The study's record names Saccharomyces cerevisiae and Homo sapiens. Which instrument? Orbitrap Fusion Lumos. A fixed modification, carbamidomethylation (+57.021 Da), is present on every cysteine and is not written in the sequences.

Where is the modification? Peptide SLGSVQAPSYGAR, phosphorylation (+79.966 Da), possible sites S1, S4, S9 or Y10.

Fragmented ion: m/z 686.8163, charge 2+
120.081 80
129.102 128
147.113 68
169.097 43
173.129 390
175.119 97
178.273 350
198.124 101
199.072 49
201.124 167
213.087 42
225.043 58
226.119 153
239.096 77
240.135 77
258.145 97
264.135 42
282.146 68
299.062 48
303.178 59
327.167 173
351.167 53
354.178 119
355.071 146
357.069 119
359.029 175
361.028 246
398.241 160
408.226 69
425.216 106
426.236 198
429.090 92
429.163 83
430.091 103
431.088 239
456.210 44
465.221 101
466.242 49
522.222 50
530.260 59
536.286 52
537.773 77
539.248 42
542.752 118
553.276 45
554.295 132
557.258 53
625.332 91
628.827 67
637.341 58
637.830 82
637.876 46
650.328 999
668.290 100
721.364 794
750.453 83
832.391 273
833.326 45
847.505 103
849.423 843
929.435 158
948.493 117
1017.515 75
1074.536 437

SLGS[Phospho]VQAPSYGAR, with S4 as the site. Judged by b(2) at 201.124 and b(3) at 258.145, the fit is to S4 and not to S1. With the modification on S4 there is a fit to y(6) at 650.328, y(7) at 721.364 and y(8) at 849.423; with it on S9 there is not. Ion(s) y(6) at 650.328, y(7) at 721.364 and y(8) at 849.423: match for S4, no match for Y10.

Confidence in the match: 0.99
Fragment annotation: 175.119 is y(1), 303.178 is y(3), 466.242 is y(4), 553.276 is y(5), 650.328 is y(6), 721.364 is y(7), 849.423 is y(8), 425.216 is y(8)++, 948.493 is y(9), 201.124 is b(2), 258.145 is b(3), 832.391 is y(8)-NH3, 1017.515 is y(10)-H3PO4, 1074.536 is y(11)-H3PO4, 537.773 is y(11)-H3PO4++, 240.135 is b(3)-H2O, 327.167 is b(4)-H3PO4, 426.236 is b(5)-H3PO4, 554.295 is b(6)-H3PO4, 625.332 is b(7)-H3PO4, 173.129 is a(2), 637.830 is p-H3PO4++, 169.097 is internal-AP